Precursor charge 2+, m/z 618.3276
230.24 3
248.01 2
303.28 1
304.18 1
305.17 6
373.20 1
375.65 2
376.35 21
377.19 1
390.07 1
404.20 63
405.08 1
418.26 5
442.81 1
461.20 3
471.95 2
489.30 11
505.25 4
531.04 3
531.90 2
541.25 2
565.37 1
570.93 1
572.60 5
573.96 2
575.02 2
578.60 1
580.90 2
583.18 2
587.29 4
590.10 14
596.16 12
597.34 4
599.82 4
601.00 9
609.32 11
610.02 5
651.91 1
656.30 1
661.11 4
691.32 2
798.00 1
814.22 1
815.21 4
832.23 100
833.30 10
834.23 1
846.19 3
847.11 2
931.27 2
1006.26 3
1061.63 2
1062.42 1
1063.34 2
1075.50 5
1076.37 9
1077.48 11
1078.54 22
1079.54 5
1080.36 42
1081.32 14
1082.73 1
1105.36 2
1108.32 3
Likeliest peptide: (+304.21)-VPC(+57.02)GQNTR - more likely than not, 75%
Neutral mass: 1234.641 Da
Matched peaks: [(832.23, "y7+"), (404.20, "b1+"), (376.35, "a1+"), (609.32, "parent-H2O++"), (833.30, "y7+ 13C"), (661.11, "b3+"), (815.21, "y7-NH3+"), (846.19, "b5+"), (575.02, "y5+"), (847.11, "b5+ 13C"), (405.08, "b1+ 13C")]

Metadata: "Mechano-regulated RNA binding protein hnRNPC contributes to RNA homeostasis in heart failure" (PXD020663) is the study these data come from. The specimen is from Homo sapiens. FASP tryptic digestion, TMTpro 16-plex or TMT 10-plex labelling, basic reversed-phase prefractionation into 10 concatenated fractions, nanoLC on C18 Orbitrap Fusion Lumos, data-dependent SPS-MS3 reporter quantitation. The proteins underwent trypsin digestion. Mass spectrometer: Orbitrap Fusion Lumos. Fragmentation method: CID. Fragment tolerance: 0.5 m/z.